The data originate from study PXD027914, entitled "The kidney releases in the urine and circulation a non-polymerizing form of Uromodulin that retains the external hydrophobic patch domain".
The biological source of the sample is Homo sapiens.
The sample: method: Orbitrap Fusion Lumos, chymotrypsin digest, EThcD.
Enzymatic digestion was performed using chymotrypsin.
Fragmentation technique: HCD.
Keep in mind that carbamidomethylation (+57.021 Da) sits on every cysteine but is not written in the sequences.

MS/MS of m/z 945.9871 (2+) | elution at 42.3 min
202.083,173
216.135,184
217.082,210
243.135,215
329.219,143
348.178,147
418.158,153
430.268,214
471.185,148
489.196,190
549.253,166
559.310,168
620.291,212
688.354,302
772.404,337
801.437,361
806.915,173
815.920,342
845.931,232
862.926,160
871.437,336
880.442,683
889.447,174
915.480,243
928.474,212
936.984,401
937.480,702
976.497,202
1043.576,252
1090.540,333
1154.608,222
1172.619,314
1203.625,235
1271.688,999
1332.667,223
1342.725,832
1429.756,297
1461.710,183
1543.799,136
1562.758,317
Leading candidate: LSKTEELNKEVASNSEL - 99%
PTMs: none
Formula: C79H135N21O32
Intensity explained: 94%
Cleavages seen: 16 of 16
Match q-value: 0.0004
Organism: Homo sapiens
Measured neutral mass: 1889.960 Da
Residues whose order the peaks leave open: none
Peak identities:
348.178,y3
549.253,y5
620.291,y6
976.497,y9
1090.540,y10
1203.625,y11
1332.667,y12
1461.710,y13
1562.758,y14
845.931,y15^2
889.447,y16^2
329.219,b3
430.268,b4
559.310,b5
688.354,b6
801.437,b7
915.480,b8
1043.576,b9
1172.619,b10
1271.688,b11
1342.725,b12
1429.756,b13
1543.799,b14
772.404,b14^2
815.920,b15^2
880.442,b16^2
243.135,y2-18
1154.608,b10-18
806.915,b15-18^2
871.437,b16-18^2
936.984,parent-18^2
937.480,parent-17^2
202.083,SN internal
216.135,SK internal
217.082,SE internal
418.158,SNSE internal